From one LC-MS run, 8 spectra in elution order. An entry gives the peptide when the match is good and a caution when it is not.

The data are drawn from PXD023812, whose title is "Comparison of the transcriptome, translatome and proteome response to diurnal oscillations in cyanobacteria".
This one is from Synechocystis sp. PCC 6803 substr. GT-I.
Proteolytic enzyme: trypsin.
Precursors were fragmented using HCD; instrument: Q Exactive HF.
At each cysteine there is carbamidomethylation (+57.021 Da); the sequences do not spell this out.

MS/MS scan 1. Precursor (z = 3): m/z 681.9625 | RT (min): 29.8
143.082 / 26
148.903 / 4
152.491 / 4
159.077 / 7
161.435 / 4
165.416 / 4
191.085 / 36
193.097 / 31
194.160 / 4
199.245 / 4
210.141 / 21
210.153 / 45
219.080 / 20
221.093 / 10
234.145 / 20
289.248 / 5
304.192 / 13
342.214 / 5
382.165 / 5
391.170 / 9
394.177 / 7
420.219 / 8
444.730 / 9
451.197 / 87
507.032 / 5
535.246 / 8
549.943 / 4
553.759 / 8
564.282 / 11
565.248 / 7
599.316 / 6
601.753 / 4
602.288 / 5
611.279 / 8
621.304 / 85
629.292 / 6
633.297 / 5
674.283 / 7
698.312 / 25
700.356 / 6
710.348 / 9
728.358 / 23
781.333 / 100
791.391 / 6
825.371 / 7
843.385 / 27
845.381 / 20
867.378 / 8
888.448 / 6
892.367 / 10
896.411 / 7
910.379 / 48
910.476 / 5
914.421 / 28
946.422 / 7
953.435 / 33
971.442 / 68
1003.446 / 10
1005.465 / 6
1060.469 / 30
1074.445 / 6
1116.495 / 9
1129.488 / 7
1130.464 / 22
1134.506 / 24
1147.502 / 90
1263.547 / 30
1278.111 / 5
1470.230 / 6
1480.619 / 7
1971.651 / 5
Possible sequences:
  EDVREVN(+0.98)AGYECGIGCSK (99%)
Mods: deamidation on N7 | Theoretical neutral mass: 2042.8674 Da | Share of listed intensity explained: 58% | Protein match: Translation initiation factor IF-2 (infB, P72689) | Organism: Synechocystis sp.
Labelled peaks:
y7+: 781.333
y4+: 451.197
y6+: 621.304
b9+: 971.442
y8+: 910.379
b9-H2O+: 953.435
int GY-CO: 193.097
b11+: 1263.547
b8+: 914.421
b7+: 843.385
b10+: 1134.506
b6+: 728.358
y10+: 1130.464
y2+: 234.145
y5+: 564.282
y8-H2O+: 892.367
int GY: 221.093
b6-H2O+: 710.348
y7++: 391.170
b10-H2O+: 1116.495
b5-H2O+: 611.279
y3+: 394.177
b7-H2O+: 825.371
b13+: 1480.619
b8-H2O+: 896.411
b5+: 629.292
y7-H2O++: 382.165

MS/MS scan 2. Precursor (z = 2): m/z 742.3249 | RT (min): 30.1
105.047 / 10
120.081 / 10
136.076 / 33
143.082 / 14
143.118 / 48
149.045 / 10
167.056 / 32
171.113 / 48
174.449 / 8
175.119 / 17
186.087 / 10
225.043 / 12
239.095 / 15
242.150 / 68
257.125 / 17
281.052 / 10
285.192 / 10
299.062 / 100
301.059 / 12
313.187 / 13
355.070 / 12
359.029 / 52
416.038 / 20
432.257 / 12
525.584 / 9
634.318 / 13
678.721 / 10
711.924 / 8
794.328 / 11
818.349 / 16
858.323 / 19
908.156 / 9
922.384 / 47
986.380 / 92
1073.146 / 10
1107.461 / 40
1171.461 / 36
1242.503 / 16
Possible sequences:
  GIAAGQGAS(+27.99)CGFGM(+15.99)R (35%)
  other (65%)
Labelled peaks:
y9+: 986.380
b3+: 242.150
a2+: 143.118
b2+: 171.113
y9-CH4SO+: 922.384
y11-CH4SO+: 1107.461
y11+: 1171.461
y7+: 858.323
int AGQ: 257.125
y1+: 175.119
y12+: 1242.503
b4+: 313.187
y7-CH4SO+: 794.328
a4+: 285.192
imm F: 120.081

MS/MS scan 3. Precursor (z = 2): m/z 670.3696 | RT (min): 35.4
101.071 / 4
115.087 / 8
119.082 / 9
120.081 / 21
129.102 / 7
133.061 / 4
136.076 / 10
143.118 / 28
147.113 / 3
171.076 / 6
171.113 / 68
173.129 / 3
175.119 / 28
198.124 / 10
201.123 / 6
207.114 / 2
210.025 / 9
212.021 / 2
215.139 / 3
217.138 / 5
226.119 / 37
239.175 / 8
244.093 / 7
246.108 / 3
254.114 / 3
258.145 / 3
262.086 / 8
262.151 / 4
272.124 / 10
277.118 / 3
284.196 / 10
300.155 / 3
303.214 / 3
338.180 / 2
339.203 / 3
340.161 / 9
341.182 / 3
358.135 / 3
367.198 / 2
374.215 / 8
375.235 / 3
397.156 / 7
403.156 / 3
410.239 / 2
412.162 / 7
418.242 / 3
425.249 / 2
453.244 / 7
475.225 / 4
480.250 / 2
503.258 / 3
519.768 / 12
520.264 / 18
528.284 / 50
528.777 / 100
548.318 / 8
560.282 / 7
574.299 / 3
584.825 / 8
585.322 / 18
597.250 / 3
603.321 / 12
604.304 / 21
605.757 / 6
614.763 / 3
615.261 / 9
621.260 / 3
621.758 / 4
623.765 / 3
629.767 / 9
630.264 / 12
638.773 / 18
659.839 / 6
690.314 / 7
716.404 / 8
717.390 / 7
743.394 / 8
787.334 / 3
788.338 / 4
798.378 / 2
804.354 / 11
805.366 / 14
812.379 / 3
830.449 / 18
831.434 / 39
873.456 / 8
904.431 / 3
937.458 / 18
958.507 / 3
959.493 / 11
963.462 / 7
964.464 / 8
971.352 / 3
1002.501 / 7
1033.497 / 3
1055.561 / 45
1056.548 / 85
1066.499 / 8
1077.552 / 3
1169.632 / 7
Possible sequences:
  AVLPQNLTQ(+0.98)AQR (90%)
  AVLPQN(+0.98)LTQAQR (5%)
These differ only in where the modification sits.
Mods: deamidation on Q9 | Theoretical neutral mass: 1338.7256 Da | Share of listed intensity explained: 49% | Protein match: 6-phosphogluconate dehydrogenase, decarboxylating (gnd, P52208) | Organism: Synechocystis sp.
Labelled peaks for the first candidate:
y9++: 528.777
y9+: 1056.548
b2+: 171.113
y7+: 831.434
int PQ: 226.119
y1+: 175.119
a2+: 143.118
y5+: 604.304
y9-NH3++: 520.264
y10++: 585.322
y9-H2O++: 519.768
y8+: 959.493
int PQ-CO: 198.124
b3+: 284.196
int PQN: 340.161
y3+: 374.215
y6+: 717.390
int LPQN: 453.244
y10+: 1169.632
imm Q: 101.071
int LPQ: 339.203
int LT: 215.139
y4+: 503.258
y8++: 480.250

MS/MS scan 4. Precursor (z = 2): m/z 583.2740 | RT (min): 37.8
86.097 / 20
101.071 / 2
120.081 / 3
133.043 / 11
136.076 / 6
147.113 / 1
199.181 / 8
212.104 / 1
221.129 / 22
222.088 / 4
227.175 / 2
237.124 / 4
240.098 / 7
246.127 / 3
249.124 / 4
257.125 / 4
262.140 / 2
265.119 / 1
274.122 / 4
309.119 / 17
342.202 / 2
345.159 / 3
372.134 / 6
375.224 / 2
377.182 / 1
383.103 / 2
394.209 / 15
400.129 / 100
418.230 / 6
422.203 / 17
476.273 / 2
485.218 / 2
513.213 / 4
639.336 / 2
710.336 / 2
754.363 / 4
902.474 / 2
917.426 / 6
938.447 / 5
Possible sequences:
  TFYN(+0.98)YTIDK (98%)
Mods: deamidation on N4 | Theoretical neutral mass: 1164.5339 Da | Share of listed intensity explained: 24% | Protein match: DNA-directed RNA polymerase subunit beta' (rpoC2, P73334) | Organism: Synechocystis sp.
Labelled peaks:
a2+: 221.129
imm L/I: 86.097
imm Y: 136.076
y7+: 917.426
b2+: 249.124
y6+: 754.363
imm F: 120.081
y5+: 639.336
y3+: 375.224
y2+: 262.140
y4+: 476.273
y1+: 147.113

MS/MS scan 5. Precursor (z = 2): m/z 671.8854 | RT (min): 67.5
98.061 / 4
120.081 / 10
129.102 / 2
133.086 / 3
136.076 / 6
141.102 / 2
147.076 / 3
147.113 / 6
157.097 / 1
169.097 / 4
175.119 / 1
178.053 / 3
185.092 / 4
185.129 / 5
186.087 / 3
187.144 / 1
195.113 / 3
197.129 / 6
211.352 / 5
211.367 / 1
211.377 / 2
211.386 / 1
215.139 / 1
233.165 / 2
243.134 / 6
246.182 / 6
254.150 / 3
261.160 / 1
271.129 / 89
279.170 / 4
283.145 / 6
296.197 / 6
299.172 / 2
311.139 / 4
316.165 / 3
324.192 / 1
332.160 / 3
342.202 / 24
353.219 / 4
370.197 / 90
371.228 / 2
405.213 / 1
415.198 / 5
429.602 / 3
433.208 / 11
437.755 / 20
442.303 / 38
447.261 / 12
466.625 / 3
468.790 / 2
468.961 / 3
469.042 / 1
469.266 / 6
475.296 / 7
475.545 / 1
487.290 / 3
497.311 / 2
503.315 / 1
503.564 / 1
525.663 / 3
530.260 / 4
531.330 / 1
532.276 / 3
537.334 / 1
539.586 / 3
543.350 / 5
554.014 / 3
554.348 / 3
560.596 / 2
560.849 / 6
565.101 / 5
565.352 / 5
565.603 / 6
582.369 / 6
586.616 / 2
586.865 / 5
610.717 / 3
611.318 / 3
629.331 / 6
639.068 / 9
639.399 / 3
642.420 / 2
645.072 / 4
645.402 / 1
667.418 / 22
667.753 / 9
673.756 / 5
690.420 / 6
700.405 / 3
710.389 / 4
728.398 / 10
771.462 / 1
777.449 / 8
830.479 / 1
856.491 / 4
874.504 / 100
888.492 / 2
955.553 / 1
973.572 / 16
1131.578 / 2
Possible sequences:
  (+27.99)-ELVVPSFTPVVK (90%)
Mods: formylation on the N-terminus | Theoretical neutral mass: 1341.7544 Da | Share of listed intensity explained: 65% | Protein match: Phycobiliprotein ApcE (apcE, Q55544) | Organism: Synechocystis sp.
Labelled peaks:
y8+: 874.504
b3+: 370.197
b2+: 271.129
y4+: 442.303
a3+: 342.202
y8++: 437.755
y9+: 973.572
int PSFT: 433.208
imm F: 120.081
y7+: 777.449
y6+: 690.420
int PSFTPV: 629.331
b4+: 469.266
y1+: 147.113
y2+: 246.182
int VVP: 296.197
int VP: 197.129
a2+: 243.134
y5+: 543.350
y8-H2O+: 856.491
int PS: 185.092
int PSFTP: 530.260
y9++: 487.290
int PSF: 332.160
y1-H2O+: 129.102
y9-H2O+: 955.553
int PS-CO: 157.097

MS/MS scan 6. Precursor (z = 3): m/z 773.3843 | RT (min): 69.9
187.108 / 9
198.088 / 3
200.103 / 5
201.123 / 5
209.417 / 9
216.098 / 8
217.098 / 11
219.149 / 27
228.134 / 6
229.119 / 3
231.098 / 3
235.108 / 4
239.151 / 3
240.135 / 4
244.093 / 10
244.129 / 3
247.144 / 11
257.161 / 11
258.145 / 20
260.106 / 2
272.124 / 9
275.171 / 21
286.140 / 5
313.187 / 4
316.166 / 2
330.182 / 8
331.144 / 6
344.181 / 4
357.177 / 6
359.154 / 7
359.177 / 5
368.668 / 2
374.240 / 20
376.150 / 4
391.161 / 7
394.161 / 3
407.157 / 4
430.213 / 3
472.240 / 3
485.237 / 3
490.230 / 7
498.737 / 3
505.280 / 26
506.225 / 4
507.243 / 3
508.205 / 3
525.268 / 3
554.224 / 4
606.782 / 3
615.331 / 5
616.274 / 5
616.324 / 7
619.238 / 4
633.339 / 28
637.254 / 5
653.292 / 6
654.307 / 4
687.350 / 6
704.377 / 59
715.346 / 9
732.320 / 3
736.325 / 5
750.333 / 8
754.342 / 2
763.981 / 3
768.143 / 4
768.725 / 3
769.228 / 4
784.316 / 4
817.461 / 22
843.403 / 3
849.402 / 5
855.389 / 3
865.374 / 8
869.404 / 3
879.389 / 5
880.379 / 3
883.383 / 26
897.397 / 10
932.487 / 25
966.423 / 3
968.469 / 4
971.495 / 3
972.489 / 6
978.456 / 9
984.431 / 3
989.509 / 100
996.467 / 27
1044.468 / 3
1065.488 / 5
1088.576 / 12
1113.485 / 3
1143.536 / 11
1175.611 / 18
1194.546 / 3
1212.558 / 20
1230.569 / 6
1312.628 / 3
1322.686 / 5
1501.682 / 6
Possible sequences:
  VFN(+0.98)QYTELFSVGDLAQMVQK (80%)
  VFNQ(+0.98)YTELFSVGDLAQMVQK (15%)
These differ only in where the modification sits.
Protein match: Sulfolipid biosynthesis protein SqdB (sqdB, P73128) | Organism: Synechocystis sp.
Labelled peaks for the first candidate:
y9+: 989.509
y6+: 704.377
y5+: 633.339
b8+: 996.467
a2+: 219.149
y4+: 505.280
b7+: 883.383
y8+: 932.487
y7+: 817.461
y2+: 275.171
y2-NH3+: 258.145
y3+: 374.240
b10-H2O+: 1212.558
y11+: 1175.611
y10+: 1088.576
b9+: 1143.536
b2+: 247.144
int FS-H2O: 217.098
y2-H2O+: 257.161
int N(+0.98)Q: 244.093
int VGD: 272.124
b8-H2O+: 978.456
int SV: 187.108
int N(+0.98)Q-CO: 216.098
b7-H2O+: 865.374
b4+: 490.230
int SVGD: 359.154
int FN(+0.98)Q: 391.161
int GDLA: 357.177
y9-NH3+: 972.489
int VQ: 228.134
b5+: 653.292
b10+: 1230.569
b13+: 1501.682
int AQM: 331.144
y6-NH3+: 687.350
int GDL: 286.140
int AQ: 200.103
b6-H2O+: 736.325
int DL-CO: 201.123
int QMV: 359.177
y12+: 1322.686
int N(+0.98)QY: 407.157
int FS: 235.108
int YTE-H2O: 376.150
int LAQ: 313.187
y6-NH3++: 344.181
a8+: 968.469
int FN(+0.98)QY: 554.224
int DL: 229.119
int TE: 231.098
int AQMV: 430.213
int YTEL: 507.243
int YTE: 394.161
int N(+0.98)QYT: 508.205
y9-H2O+: 971.495
int SVG: 244.129
a7+: 855.389
int QM: 260.106
b6+: 754.342

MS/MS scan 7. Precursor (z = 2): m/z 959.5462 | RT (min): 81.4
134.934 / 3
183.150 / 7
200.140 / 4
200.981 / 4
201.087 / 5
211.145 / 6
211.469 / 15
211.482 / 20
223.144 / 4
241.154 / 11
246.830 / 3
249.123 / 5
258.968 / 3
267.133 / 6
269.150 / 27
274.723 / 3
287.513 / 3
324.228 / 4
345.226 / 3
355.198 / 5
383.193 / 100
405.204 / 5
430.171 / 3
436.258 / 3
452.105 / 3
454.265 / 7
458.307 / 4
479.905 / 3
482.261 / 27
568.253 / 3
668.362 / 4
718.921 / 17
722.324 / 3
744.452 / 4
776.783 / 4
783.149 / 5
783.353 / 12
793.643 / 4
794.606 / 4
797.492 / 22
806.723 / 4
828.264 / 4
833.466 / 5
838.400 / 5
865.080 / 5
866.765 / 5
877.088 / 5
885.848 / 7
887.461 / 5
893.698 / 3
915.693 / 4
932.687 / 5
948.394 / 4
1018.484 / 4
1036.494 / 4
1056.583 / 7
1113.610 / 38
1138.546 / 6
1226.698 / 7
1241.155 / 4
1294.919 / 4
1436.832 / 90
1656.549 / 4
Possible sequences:
  (+26.02)-ELNVPLLGCVPLEIGLR (90%)
Mods: an acetaldehyde adduct on the N-terminus | Theoretical neutral mass: 1917.0758 Da | Share of listed intensity explained: 63% | Protein match: Iron-sulfur cluster carrier protein (mrp, P53383) | Organism: Synechocystis sp.
Labelled peaks:
b3+: 383.193
y13+: 1436.832
y10+: 1113.610
b4+: 482.261
b2+: 269.150
y7+: 797.492
y13++: 718.921
a2+: 241.154
a4+: 454.265
y9+: 1056.583
y11+: 1226.698
int PL-CO: 183.150
int PL: 211.145
a3+: 355.198
int PLL: 324.228
y4+: 458.307
y3+: 345.226

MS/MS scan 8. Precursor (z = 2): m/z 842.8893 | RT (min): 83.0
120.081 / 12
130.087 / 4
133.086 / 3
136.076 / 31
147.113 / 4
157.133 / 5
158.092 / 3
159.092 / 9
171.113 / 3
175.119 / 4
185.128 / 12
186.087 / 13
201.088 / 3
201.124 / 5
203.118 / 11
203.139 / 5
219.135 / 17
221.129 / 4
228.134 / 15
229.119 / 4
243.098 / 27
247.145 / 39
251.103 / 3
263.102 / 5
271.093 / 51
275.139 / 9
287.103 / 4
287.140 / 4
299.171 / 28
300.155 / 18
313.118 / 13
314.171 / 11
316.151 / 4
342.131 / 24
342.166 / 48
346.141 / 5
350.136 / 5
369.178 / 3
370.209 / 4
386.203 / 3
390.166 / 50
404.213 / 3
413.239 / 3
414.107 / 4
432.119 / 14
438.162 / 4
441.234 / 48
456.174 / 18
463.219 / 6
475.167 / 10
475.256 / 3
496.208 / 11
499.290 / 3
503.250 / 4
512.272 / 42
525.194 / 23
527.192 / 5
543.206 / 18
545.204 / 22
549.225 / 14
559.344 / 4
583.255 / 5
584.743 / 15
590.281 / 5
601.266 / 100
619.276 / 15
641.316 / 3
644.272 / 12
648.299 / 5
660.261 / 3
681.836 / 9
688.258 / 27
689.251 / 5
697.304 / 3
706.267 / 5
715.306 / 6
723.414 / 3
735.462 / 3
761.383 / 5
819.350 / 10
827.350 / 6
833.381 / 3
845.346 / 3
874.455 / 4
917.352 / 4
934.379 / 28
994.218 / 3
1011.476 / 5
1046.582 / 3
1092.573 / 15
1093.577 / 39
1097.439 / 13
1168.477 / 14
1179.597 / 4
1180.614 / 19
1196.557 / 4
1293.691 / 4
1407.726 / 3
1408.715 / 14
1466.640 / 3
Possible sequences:
  (+26.02)-DEANSYLDYAINALS (85%)
  other (15%)
Mods: an acetaldehyde adduct on the N-terminus | Theoretical neutral mass: 1683.7628 Da | Share of listed intensity explained: 31% | Protein match: C-phycocyanin alpha subunit (cpcA, Q54715) | Organism: Synechocystis sp.
Labelled peaks:
b2+: 271.093
imm Y: 136.076
b8+: 934.379
int AIN: 299.171
a2+: 243.098
b6-H2O+: 688.258
b3+: 342.131
b5-H2O+: 525.194
b4+: 456.174
b5+: 543.206
y2+: 219.135
b10+: 1168.477
b9+: 1097.439
b7+: 819.350
int LDYA: 463.219
y2-H2O+: 201.124
int DYA: 350.136
b6+: 706.267
b8-NH3+: 917.352
int AINA: 370.209
b4-H2O+: 438.162
y5-H2O+: 499.290
y4-H2O+: 386.203
y4+: 404.213
b13+: 1466.640